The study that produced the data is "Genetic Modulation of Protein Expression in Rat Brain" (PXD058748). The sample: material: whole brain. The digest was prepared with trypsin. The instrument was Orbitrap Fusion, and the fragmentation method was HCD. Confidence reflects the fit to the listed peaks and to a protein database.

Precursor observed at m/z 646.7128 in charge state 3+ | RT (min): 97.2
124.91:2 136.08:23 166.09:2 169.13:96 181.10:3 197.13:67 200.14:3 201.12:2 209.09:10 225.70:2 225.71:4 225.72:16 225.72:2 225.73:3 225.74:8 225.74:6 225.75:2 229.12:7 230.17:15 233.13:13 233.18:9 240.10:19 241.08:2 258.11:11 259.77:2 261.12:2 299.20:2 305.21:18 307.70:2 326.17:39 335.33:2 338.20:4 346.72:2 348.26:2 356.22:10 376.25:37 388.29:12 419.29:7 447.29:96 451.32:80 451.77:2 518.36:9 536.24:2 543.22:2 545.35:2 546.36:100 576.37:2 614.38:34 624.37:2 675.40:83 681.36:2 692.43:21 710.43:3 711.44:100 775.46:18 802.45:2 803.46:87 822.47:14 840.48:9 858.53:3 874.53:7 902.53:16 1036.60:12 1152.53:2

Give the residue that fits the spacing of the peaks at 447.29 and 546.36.
Here the gap is 99.07, a match for valine (V) with its residue mass of 99.07.

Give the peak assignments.
y1 +K(+304.21) 451.32
y2 +Y 614.38
y2++ 307.70
y3 +P 711.44
y3++ 356.22
y4 +E 840.48
y6 +PV 1036.60
b1 +(+304.21)-A 376.25
b2 +A 447.29
b3 +V 546.36
b4 +E 675.40
b5 +Q 803.46
b6 +V 902.53
y4-H2O 822.47
a1 348.26
a2 419.29
a3 518.36
a5 775.46
a6 874.53
int(VP-CO) 169.13
int(VP) 197.13
int(VE-CO) 201.12
int(VE) 229.12
int(PY-CO) 233.13
int(EQ-H2O) 240.10
int(EQ) 258.11
int(PY) 261.12
int(PVE) 326.17
imm. Y 136.08
tag ion 305.21

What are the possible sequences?
(+304.21)-AAVEQVPVEPYK(+304.21) (prob. 99%)

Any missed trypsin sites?
Count: 0.